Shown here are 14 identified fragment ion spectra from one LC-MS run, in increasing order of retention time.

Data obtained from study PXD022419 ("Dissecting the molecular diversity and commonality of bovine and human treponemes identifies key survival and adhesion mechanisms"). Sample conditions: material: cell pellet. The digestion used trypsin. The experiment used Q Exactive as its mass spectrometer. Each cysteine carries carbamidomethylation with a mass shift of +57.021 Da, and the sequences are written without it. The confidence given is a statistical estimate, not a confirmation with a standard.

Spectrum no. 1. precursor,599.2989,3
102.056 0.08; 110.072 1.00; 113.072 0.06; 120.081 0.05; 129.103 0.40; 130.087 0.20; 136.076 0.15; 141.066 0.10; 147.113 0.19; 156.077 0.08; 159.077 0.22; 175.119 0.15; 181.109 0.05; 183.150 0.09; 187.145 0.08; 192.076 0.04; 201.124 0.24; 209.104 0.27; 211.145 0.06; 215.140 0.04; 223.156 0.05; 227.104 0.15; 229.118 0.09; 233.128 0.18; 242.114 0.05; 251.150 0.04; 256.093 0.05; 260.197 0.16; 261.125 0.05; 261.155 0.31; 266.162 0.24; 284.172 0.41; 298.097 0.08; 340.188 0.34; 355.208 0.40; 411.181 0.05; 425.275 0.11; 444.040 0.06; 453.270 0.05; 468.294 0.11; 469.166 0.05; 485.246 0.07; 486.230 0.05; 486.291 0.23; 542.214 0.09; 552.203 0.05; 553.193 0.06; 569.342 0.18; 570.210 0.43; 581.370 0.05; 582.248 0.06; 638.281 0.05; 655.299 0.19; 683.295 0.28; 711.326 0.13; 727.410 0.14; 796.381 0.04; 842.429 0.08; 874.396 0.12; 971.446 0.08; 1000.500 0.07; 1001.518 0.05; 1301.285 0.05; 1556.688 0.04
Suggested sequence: TGNCHILGTDGTTIAHK
Estimated probability: 0.99
Formula: C74H122N24O26S
Bonds covered: 10 of 16
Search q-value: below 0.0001
Order not fixed by the main ion series: T1-G2, N3-H5, G8-D10, G11-T12
Annotation:
147.113: y1
284.172: y2
355.208: y3
468.294: y4
569.342: y5
727.410: y7
1000.500: y10
159.077: b2
570.210: b5
683.295: b6
796.381: b7
129.103: y1-H2O
130.087: y1-NH3
266.162: y2-H2O
141.066: b2-H2O
256.093: b3-NH3
552.203: b5-H2O
542.214: a5
655.299: a6
181.109: internal AH-CO
187.145: internal TI-CO
209.104: internal AH
215.140: internal TI
223.156: internal HI-CO
251.150: internal HI
298.097: internal CH
411.181: internal CHI
469.166: internal GNCH
110.072: imm. H

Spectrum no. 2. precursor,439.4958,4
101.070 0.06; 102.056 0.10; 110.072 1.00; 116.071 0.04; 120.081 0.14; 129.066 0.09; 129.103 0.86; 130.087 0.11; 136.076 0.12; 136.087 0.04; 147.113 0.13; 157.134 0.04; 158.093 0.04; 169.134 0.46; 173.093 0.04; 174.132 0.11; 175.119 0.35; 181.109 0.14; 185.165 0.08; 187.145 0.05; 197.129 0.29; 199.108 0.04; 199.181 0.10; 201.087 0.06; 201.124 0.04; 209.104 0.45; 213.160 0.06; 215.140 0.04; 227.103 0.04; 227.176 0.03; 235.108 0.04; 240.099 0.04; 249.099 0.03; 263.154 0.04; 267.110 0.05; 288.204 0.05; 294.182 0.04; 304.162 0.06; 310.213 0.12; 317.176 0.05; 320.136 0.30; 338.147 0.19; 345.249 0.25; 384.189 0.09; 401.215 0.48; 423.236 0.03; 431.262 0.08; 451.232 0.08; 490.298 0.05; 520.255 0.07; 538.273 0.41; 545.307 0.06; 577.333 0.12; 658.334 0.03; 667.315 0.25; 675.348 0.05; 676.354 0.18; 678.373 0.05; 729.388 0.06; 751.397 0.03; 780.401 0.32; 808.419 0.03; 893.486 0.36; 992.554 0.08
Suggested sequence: HAELSKPVLIEHPER
Estimated probability: 0.99
Formula: C78H127N23O23
Bonds covered: 11 of 14
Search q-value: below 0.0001
Order not fixed by the main ion series: H1-A2, S5-K6, E11-H12
Annotation:
175.119: y1
304.162: y2
401.215: y3
667.315: y5
780.401: y6
893.486: y7
992.554: y8
545.307: y9++
209.104: b2
338.147: b3
451.232: b4
158.093: y1-NH3
384.189: y3-NH3
320.136: b3-H2O
520.255: b5-H2O
181.109: a2
423.236: a4
169.134: internal PV-CO
173.093: internal AE-CO
185.165: internal VL-CO
197.129: internal PV
199.108: internal PE-CO
199.181: internal LI-CO
201.087: internal AE
201.124: internal LS
213.160: internal VL
227.103: internal PE
227.176: internal LI
249.099: internal EH-H2O
267.110: internal EH
310.213: internal PVL
102.056: imm. E
110.072: imm. H

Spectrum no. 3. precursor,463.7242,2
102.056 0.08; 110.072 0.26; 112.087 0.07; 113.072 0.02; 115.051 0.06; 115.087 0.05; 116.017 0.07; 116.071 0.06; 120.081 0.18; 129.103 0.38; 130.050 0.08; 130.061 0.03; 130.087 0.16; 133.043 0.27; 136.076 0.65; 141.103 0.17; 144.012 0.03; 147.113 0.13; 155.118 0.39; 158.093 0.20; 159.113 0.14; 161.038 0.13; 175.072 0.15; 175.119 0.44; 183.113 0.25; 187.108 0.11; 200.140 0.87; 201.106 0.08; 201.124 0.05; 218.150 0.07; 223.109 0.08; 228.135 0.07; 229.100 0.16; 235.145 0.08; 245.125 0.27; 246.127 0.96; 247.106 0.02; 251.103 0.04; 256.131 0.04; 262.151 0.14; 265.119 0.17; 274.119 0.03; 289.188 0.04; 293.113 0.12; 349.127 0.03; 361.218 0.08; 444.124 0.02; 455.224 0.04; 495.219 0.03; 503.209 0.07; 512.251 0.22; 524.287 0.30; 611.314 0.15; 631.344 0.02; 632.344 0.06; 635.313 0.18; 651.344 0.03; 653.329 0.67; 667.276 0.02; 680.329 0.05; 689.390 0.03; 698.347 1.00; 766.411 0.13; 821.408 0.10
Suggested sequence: CLEYVSR
Estimated probability: 0.99
Formula: C39H63N11O13S
Bonds covered: 6 of 6
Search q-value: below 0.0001
Order not fixed by the main ion series: none
Annotation:
175.119: y1
262.151: y2
361.218: y3
524.287: y4
653.329: y5
766.411: y6
274.119: b2
158.093: y1-NH3
245.125: y2-NH3
635.313: y5-H2O
133.043: a1
246.127: a2
102.056: imm. E
112.087: imm. R-NH3
136.076: imm. Y

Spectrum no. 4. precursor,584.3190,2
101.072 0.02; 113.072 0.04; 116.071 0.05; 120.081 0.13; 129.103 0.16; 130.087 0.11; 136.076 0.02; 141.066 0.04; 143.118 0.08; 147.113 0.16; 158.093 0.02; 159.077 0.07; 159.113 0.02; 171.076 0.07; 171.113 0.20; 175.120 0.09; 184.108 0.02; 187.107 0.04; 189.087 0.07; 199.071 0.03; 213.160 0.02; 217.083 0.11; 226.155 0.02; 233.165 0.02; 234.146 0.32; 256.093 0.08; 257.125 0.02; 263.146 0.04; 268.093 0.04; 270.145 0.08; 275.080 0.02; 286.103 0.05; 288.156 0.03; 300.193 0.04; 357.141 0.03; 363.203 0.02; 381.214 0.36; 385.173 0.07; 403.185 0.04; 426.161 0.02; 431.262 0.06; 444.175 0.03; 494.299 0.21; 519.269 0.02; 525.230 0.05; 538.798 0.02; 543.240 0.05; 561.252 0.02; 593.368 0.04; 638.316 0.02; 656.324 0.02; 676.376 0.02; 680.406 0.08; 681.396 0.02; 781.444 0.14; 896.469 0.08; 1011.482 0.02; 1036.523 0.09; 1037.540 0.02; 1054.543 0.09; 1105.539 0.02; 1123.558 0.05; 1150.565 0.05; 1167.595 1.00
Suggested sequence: LGTDTSVIFSK
Estimated probability: 0.99
Formula: C52H86N12O18
Bonds covered: 10 of 10
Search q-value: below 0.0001
Order not fixed by the main ion series: none
Annotation:
147.113: y1
234.146: y2
381.214: y3
494.299: y4
593.368: y5
680.406: y6
781.444: y7
896.469: y8
1054.543: y10
171.113: b2
129.103: y1-H2O
130.087: y1-NH3
363.203: y3-H2O
656.324: b7-H2O
143.118: a2
141.066: internal GT-H2O
159.077: internal GT
159.113: internal SV-CO
171.076: internal TS-H2O
187.107: internal SV
189.087: internal TS
199.071: internal TD-H2O
213.160: internal VI
217.083: internal TD
270.145: internal TSV-H2O
288.156: internal TSV
300.193: internal SVI
403.185: internal DTSV
120.081: imm. F

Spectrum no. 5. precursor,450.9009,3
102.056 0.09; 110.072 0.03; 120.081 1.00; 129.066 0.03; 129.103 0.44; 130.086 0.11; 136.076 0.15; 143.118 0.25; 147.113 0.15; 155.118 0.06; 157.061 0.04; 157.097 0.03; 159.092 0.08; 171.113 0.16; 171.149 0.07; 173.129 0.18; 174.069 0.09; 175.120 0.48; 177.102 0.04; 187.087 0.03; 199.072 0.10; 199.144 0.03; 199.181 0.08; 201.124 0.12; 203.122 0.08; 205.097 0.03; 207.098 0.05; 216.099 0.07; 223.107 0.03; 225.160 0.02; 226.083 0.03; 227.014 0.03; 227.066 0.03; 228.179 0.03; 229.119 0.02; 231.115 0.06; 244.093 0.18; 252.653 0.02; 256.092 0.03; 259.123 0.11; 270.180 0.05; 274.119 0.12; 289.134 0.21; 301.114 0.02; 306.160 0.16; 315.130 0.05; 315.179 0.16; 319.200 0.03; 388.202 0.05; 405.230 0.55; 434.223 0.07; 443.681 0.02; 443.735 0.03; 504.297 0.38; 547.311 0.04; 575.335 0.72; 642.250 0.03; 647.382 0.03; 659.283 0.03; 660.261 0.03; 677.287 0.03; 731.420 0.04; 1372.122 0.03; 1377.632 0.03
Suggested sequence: NEATGFGVAVVMR
Estimated probability: 0.99
Formula: C58H95N17O18S
Bonds covered: 9 of 12
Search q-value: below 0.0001
Order not fixed by the main ion series: N1-E2, T4-F6
Annotation:
175.120: y1
306.160: y2
405.230: y3
504.297: y4
252.653: y4++
575.335: y5
731.420: y7
244.093: b2
315.130: b3
677.287: b7
289.134: y2-NH3
388.202: y3-NH3
226.083: b2-H2O
227.066: b2-NH3
659.283: b7-H2O
660.261: b7-NH3
216.099: a2
129.103: internal GV-CO
143.118: internal VA-CO
157.097: internal GV
171.113: internal VA
171.149: internal VV-CO
177.102: internal GF-CO
199.144: internal VV
203.122: internal VM-CO
205.097: internal GF
231.115: internal VM
270.180: internal VAV
102.056: imm. E
120.081: imm. F

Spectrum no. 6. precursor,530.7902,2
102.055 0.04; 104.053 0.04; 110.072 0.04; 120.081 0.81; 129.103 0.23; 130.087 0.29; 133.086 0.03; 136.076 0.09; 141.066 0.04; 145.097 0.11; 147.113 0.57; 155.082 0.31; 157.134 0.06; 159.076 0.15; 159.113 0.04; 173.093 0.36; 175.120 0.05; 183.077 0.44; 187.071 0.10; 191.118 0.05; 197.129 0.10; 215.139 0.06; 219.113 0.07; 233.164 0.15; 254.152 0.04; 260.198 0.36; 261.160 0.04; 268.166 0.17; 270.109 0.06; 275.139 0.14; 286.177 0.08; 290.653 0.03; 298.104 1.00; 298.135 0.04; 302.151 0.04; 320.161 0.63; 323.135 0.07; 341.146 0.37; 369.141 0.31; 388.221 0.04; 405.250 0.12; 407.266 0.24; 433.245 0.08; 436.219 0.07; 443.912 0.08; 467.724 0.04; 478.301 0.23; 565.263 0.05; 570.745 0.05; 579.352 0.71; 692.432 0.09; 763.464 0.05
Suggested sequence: [Gln->pyro-Glu]-QADAITAFIK
Estimated probability: 0.99
Formula: C49H77N11O15
Bonds covered: 8 of 9
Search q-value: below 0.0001
Order not fixed by the main ion series: Q1-A2
Annotation:
147.113: y1
260.198: y2
407.266: y3
478.301: y4
579.352: y5
692.432: y6
763.464: y7
183.077: b2
298.104: b3
369.141: b4
129.103: y1-H2O
130.087: y1-NH3
565.263: b6-H2O
155.082: a2
270.109: a3
341.146: a4
145.097: internal TA-CO
159.076: internal AD-CO
173.093: internal TA
187.071: internal AD
191.118: internal AF-CO
197.129: internal IT-H2O
215.139: internal IT
219.113: internal AF
233.164: internal FI-CO
261.160: internal FI
268.166: internal AIT-H2O
286.177: internal AIT
302.151: internal TAF-H2O
320.161: internal TAF
433.245: internal ITAF
120.081: imm. F

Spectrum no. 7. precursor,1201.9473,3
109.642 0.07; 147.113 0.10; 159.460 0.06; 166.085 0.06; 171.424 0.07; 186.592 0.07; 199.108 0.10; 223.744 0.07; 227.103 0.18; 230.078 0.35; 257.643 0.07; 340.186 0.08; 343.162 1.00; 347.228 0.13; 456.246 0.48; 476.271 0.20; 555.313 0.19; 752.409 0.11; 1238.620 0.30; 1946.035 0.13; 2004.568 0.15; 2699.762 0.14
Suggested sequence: NDLLVITTDGIPEITNEEGVELGSNDLYIESIK
Estimated probability: 0.90
Formula: C157H255N37O59
Bonds covered: 9 of 32
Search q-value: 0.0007
Order not fixed by the main ion series: N1-D2, I6-L22, G23-L27, Y28-I29, S31-I32
Annotation:
147.113: y1
347.228: y3
476.271: y4
752.409: y6
1238.620: y11
230.078: b2
343.162: b3
456.246: b4
555.313: b5
199.108: internal PE-CO
227.103: internal PE
340.186: internal IPE

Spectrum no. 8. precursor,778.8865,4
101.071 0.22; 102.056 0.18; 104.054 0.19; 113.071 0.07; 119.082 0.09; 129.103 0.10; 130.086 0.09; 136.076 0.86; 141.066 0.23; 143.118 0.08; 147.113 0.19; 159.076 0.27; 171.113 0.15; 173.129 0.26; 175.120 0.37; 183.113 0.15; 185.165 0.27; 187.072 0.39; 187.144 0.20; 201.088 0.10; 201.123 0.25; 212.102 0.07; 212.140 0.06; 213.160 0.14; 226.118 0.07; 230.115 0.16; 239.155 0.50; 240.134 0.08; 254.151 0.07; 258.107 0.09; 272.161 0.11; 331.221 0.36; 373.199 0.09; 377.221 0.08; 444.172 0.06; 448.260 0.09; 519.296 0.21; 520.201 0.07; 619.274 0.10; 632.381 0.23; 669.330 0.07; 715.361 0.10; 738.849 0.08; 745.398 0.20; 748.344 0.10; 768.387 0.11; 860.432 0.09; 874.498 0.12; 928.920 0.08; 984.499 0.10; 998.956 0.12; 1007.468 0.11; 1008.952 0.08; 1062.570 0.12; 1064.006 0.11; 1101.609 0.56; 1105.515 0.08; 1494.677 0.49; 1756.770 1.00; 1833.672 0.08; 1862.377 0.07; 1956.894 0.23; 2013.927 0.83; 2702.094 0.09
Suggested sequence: GETQSLAVVTLGTVFDEQVYDDIEGDRR
Estimated probability: 0.90
Formula: C133H210N36O50
Bonds covered: 10 of 27
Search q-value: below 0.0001
Order not fixed by the main ion series: G1-E2, T3-T10, T13-V14, F15-D16, E17-D21, I23-D26
Annotation:
175.120: y1
331.221: y2
745.398: y6
373.199: y6++
860.432: y7
1494.677: y12
1756.770: y14
1956.894: y16
2013.927: y17
1007.468: y17++
1064.006: y18++
187.072: b2
738.849: y12-H2O++
998.956: y17-NH3++
1105.515: y19-H2O++
669.330: b7-H2O
768.387: b8-H2O
159.076: a2
143.118: internal AV-CO
171.113: internal AV
173.129: internal SL-CO
183.113: internal SL-H2O
201.123: internal SL
212.102: internal TQ-H2O
230.115: internal TQ
254.151: internal SLA-H2O
258.107: internal EQ
272.161: internal SLA
101.071: imm. Q
102.056: imm. E
136.076: imm. Y

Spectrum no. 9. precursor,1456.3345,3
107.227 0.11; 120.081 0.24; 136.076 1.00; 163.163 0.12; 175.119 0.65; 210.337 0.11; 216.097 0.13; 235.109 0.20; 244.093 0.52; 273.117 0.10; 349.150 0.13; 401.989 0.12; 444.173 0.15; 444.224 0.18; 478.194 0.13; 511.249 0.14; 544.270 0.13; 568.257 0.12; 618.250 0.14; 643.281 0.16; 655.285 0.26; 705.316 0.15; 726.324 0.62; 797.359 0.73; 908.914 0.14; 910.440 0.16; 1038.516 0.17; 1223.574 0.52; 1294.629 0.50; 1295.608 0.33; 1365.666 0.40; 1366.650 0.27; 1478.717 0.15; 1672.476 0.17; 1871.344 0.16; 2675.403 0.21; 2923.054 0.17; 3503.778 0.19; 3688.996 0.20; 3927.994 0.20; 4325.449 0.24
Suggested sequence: YANENLGTNIEM[Oxidation]HPEDFVYQGTFSDIAAGQQIAASMFDR
Estimated probability: 0.90
Formula: C190H280N50O65S2
Bonds covered: 15 of 38
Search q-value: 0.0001
Order not fixed by the main ion series: Y1-A2, N5-L6, G7-D25, G29-Q30, M36-D38
Annotation:
175.119: y1
568.257: y4
655.285: y5
726.324: y6
797.359: y7
910.440: y8
1038.516: y9
1223.574: y11
1294.629: y12
1365.666: y13
1478.717: y14
235.109: b2
349.150: b3
478.194: b4
705.316: b6
273.117: y2-NH3
511.249: y9-NH3++
216.097: internal TN
244.093: internal NE
120.081: imm. F
136.076: imm. Y

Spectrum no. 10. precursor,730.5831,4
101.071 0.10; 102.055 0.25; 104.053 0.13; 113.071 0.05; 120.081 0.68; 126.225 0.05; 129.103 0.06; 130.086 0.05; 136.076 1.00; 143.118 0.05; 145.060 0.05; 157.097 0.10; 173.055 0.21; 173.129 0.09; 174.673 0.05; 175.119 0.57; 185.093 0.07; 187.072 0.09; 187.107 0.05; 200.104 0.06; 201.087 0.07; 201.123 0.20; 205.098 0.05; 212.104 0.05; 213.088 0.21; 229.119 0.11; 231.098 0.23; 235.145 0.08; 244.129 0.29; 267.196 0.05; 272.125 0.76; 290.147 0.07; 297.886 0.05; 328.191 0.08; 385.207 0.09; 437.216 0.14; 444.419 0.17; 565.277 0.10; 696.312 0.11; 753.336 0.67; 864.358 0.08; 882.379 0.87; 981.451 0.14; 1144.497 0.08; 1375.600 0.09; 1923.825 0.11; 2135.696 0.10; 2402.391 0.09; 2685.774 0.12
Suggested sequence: DGVIDVGEAQTMETVTEYVEGMQFDR
Estimated probability: 0.90
Formula: C123H191N31O47S2
Bonds covered: 12 of 25
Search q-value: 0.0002
Order not fixed by the main ion series: D1-G2, D5-E17
Annotation:
175.119: y1
290.147: y2
437.216: y3
565.277: y4
696.312: y5
753.336: y6
882.379: y7
981.451: y8
1144.497: y9
173.055: b2
272.125: b3
385.207: b4
864.358: y7-H2O
145.060: a2
244.129: a3
129.103: internal GV-CO
157.097: internal GV
173.129: internal TV-CO
187.072: internal GE
200.104: internal AQ
201.087: internal EA
201.123: internal TV
213.088: internal ET-H2O
229.119: internal ID
231.098: internal ET
101.071: imm. Q
102.055: imm. E
104.053: imm. M
120.081: imm. F
136.076: imm. Y

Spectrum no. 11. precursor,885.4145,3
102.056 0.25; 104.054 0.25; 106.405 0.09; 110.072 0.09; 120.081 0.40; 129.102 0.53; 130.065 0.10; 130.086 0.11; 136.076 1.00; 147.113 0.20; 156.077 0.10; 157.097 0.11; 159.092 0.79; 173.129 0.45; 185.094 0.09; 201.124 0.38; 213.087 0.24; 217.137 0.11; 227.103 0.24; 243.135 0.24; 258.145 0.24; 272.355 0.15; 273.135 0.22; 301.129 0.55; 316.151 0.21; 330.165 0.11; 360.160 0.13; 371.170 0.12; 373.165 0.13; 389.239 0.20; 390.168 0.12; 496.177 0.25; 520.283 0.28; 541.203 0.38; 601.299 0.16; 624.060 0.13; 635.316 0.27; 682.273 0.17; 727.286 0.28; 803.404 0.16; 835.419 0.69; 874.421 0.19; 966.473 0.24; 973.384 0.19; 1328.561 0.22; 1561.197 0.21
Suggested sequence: [Gln->pyro-Glu]-QEWNWKPEYTLETMTVDMLEK
Estimated probability: 0.90
Formula: C120H176N26O38S2
Bonds covered: 8 of 20
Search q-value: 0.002
Order not fixed by the main ion series: Q1-N4, K6-T13, T15-V16, L19-E20
Annotation:
147.113: y1
389.239: y3
520.283: y4
635.316: y5
835.419: y7
966.473: y8
541.203: b4
727.286: b5
129.102: y1-H2O
130.086: y1-NH3
258.145: y2-H2O
1328.561: b10-NH3
213.087: a2
173.129: internal TV-CO
201.124: internal TV
227.103: internal PE
243.135: internal LE
273.135: internal WN-CO
301.129: internal WN
316.151: internal TVD
360.160: internal DML
390.168: internal PEY
102.056: imm. E
104.054: imm. M
136.076: imm. Y
159.092: imm. W

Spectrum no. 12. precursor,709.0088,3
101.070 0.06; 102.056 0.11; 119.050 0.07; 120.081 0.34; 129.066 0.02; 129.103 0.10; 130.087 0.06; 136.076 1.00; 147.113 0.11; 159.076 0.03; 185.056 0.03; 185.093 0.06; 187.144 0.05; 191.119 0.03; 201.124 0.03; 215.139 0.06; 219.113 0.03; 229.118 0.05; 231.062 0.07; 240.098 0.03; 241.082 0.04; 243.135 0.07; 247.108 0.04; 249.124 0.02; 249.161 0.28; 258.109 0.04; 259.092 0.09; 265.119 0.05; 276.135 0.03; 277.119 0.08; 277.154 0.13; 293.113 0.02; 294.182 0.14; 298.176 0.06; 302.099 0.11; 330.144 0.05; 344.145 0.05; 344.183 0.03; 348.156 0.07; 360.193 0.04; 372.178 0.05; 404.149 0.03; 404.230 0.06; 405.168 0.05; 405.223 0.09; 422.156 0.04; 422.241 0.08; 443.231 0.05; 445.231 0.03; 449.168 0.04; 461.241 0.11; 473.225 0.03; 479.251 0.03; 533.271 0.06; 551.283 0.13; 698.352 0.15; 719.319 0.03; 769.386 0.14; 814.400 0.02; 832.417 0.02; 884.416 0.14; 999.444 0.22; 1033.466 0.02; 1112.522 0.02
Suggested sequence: IYTTIEEYLDDAFEQFK
Estimated probability: 0.99
Formula: C99H141N19O33
Bonds covered: 11 of 16
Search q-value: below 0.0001
Order not fixed by the main ion series: I1-Y2, I5-Y8
Annotation:
147.113: y1
294.182: y2
422.241: y3
551.283: y4
698.352: y5
769.386: y6
884.416: y7
999.444: y8
1112.522: y9
277.154: b2
479.251: b4
129.103: y1-H2O
130.087: y1-NH3
404.230: y3-H2O
533.271: y4-H2O
360.193: b3-H2O
461.241: b4-H2O
832.417: b7-H2O
249.161: a2
187.144: internal TI-CO
191.119: internal AF-CO
201.124: internal LD-CO
215.139: internal TI
219.113: internal AF
229.118: internal LD
231.062: internal DD
240.098: internal EQ-H2O
241.082: internal EE-H2O
243.135: internal IE
247.108: internal YT-H2O
249.124: internal FE-CO
258.109: internal EQ
259.092: internal EE
265.119: internal YT
276.135: internal QF
277.119: internal FE
293.113: internal EY
302.099: internal DDA
330.144: internal AFE-H2O
344.145: internal LDD
344.183: internal TIE
348.156: internal AFE
372.178: internal IEE
404.149: internal EEY-H2O
422.156: internal EEY
445.231: internal TTIE
449.168: internal DDAF
473.225: internal TIEE
101.070: imm. Q
102.056: imm. E
120.081: imm. F
136.076: imm. Y

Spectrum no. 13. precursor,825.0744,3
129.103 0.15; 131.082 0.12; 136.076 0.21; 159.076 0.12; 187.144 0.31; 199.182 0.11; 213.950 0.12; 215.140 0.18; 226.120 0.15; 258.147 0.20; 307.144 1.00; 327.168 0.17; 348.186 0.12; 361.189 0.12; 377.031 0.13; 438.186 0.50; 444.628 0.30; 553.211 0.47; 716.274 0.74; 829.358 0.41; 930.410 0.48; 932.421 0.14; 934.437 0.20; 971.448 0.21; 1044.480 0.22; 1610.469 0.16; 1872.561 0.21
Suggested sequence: TGVEMEALTGVSAALLTIYDMCK
Estimated probability: 0.90
Formula: C106H177N25O36S3
Bonds covered: 8 of 22
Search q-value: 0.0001
Order not fixed by the main ion series: T1-G2, E4-L16, C22-K23
Annotation:
307.144: y2
438.186: y3
553.211: y4
716.274: y5
829.358: y6
930.410: y7
159.076: b2
258.147: b3
129.103: y1-H2O
971.448: b10-H2O
131.082: a2
187.144: internal LT-CO
215.140: internal LT
136.076: imm. Y

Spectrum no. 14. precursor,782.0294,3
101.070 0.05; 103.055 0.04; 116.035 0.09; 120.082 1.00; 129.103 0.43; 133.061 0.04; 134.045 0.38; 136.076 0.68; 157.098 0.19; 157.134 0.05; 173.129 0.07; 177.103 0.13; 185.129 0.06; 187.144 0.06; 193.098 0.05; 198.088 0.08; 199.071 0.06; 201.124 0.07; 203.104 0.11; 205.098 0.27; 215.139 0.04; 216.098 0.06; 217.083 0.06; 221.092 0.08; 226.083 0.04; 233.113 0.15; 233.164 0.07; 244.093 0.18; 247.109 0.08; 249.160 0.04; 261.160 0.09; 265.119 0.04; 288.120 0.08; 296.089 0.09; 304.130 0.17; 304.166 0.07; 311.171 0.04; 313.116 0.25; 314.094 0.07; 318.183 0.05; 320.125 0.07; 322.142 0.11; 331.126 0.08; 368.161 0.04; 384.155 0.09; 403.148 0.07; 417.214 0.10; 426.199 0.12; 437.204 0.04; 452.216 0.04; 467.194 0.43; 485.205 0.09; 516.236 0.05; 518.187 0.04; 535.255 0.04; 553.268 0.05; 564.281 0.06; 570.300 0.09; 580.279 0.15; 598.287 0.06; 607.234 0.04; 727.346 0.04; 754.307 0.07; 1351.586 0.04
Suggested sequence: YGYTIFGFDSEAIDQSIFGVD
Estimated probability: 0.90
Formula: C109H150N22O36
Bonds covered: 8 of 20
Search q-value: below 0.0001
Order not fixed by the main ion series: Y1-G2, F6-A12, I13-I17, F18-G19
Annotation:
134.045: y1
233.113: y2
437.204: y4
221.092: b2
384.155: b3
485.205: b4
598.287: b5
1351.586: b12
116.035: y1-H2O
467.194: b4-H2O
580.279: b5-H2O
727.346: b6-H2O
193.098: a2
129.103: internal GV-CO
157.098: internal GV
157.134: internal AI-CO
173.129: internal SI-CO
177.103: internal FG-CO
185.129: internal AI
187.144: internal TI-CO
198.088: internal QS-H2O
199.071: internal SE-H2O
201.124: internal SI
205.098: internal FG
215.139: internal TI
216.098: internal QS
217.083: internal SE
233.164: internal IF-CO
244.093: internal DQ
247.109: internal YT-H2O
261.160: internal IF
265.119: internal YT
288.120: internal SEA
304.130: internal GYT-H2O
304.166: internal FGV
313.116: internal DQS-H2O
318.183: internal IFG
320.125: internal GFD
322.142: internal GYT
331.126: internal DQS
403.148: internal DSEA
101.070: imm. Q
120.082: imm. F
136.076: imm. Y